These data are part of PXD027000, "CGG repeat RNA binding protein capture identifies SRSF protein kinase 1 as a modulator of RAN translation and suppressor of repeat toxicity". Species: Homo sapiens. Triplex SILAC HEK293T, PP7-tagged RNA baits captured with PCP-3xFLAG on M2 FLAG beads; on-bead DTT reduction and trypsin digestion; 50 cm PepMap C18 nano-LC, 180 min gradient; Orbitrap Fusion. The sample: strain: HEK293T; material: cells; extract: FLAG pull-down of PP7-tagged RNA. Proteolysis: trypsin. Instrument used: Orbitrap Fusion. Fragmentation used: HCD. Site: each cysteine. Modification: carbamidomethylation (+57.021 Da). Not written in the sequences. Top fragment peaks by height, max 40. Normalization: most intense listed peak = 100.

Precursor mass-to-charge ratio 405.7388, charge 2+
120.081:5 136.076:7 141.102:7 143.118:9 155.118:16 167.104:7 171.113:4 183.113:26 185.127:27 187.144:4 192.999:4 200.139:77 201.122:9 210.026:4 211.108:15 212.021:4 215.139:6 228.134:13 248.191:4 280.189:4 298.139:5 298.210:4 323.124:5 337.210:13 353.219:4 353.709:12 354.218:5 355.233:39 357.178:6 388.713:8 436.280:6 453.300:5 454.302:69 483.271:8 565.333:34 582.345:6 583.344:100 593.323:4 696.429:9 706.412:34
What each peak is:
| m/z | ion |
|---|---|
| 143.118 | internal-GI-CO |
| 171.113 | internal-GI |
| 185.127 | y1 |
| 200.139 | a2 |
| 211.108 | b2-NH3 |
| 228.134 | b2 |
| 298.210 | y2 |
| 355.233 | y3 |
| 357.178 | b3 |
| 454.302 | y4 |
| 565.333 | y5-H2O |
| 583.344 | y5 |
| 696.429 | y6 |
Candidate: NLEVGIR(+10), probability 0.99
Mods: a heavy SILAC label on R7
Chemical formula: C28[13C]6H61N7[15N]4O11
Mass error: -0.5 ppm
Bond coverage: 6 of 6
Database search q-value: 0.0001
Taxon: Homo sapiens
Observed mass: 809.463 Da
Residues whose order the peaks leave open: none